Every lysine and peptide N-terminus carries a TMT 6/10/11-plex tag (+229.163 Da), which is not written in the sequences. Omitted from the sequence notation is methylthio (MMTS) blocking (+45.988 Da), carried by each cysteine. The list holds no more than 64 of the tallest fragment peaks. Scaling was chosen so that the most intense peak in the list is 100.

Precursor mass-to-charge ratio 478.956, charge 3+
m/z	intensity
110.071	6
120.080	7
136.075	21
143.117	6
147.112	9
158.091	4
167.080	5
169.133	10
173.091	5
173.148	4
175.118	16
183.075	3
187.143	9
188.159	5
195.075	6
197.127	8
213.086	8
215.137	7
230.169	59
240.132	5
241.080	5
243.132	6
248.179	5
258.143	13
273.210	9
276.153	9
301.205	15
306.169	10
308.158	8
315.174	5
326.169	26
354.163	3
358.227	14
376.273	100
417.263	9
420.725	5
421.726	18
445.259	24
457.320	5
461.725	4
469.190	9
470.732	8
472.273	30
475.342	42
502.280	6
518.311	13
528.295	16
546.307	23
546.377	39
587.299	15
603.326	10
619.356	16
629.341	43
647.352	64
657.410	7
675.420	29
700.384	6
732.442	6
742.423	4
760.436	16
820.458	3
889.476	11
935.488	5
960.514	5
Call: AGSTTIEAVK
ID confidence: 99%
Alternatives: none found
PTMs: only the fixed ones
Matched intensity: 64%
Precursor neutral mass: 1433.846 Da
Order not fixed by the main ion series: none
Ions assigned:
ion	m/z
y1	376.273
y2	475.342
y3	546.377
y4	675.420
b1	301.205
b2	358.227
b3	445.259
b4	546.307
b5	647.352
b6	760.436
b7	889.476
b8	960.514
y4-H2O	657.410
b4-H2O	528.295
b5-H2O	629.341
b6-H2O	742.423
a1	273.210
a3	417.263
a4	518.311
a5	619.356
a6	732.442
int TI-CO	187.143
int TI-H2O	197.127
int TI	215.137
int IE	243.132
whole tag	230.169

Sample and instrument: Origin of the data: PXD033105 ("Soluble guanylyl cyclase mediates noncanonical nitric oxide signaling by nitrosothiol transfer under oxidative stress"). Organisms in this study: Mus musculus and Rattus norvegicus. Digestion protease: trypsin. Spectra were acquired on Q Exactive HF.